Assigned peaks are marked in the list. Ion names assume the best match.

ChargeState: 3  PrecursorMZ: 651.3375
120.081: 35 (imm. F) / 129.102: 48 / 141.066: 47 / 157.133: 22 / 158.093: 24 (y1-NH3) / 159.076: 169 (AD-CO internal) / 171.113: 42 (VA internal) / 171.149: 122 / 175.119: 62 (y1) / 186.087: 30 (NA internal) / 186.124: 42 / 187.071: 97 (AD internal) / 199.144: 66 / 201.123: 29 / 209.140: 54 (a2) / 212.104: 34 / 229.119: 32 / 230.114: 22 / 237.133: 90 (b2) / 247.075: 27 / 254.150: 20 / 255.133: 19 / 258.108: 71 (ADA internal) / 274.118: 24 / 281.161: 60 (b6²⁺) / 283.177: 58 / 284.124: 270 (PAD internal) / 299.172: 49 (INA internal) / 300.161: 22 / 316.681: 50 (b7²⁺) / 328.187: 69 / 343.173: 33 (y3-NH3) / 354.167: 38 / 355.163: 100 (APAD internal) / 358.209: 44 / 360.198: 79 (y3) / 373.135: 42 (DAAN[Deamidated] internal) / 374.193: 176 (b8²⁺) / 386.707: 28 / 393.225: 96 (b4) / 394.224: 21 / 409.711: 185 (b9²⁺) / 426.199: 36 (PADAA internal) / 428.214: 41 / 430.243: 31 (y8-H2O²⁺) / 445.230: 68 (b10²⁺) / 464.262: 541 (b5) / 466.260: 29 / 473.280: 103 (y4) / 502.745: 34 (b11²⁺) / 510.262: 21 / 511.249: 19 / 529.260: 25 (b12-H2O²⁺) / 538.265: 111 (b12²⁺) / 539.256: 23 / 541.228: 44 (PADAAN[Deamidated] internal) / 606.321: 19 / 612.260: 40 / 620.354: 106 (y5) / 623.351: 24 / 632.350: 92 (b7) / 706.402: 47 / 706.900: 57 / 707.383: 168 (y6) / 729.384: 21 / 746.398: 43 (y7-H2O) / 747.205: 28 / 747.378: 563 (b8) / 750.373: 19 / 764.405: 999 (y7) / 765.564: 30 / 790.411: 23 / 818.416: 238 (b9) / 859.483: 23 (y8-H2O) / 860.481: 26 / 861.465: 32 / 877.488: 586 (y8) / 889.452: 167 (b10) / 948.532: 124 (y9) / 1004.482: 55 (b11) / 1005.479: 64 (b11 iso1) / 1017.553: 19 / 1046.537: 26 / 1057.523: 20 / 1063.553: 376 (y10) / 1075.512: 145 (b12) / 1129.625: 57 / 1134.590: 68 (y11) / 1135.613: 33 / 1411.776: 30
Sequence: HVGVAPADAAN[Deamidated]ALGSFINAR (high)
Modifications: deamidation on N11
Calculated mass: 1950.9912 Da
Precursor error: -0.3 ppm
Backbone bonds with an ion: 16 of 19
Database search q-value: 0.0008
Source protein: UDP-N-acetylmuramate--L-alanyl-gamma-D-glutamyl-meso-2,6-diaminoheptandioate ligase (mpl, P37773)
Organism: Escherichia coli

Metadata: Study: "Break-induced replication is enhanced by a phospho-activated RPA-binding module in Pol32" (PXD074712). Organisms in this study: Escherichia coli and Saccharomyces cerevisiae. Experimental condition: material: recombinant Trx-Pol32 RBM (aa 248-264) fusion protein expressed in E. coli; treatment: in vitro kinase reaction with TAP-tagged Cdc7. Protein cleavage by trypsin. MS instrument: Orbitrap Exploris 480 | fragmentation: HCD.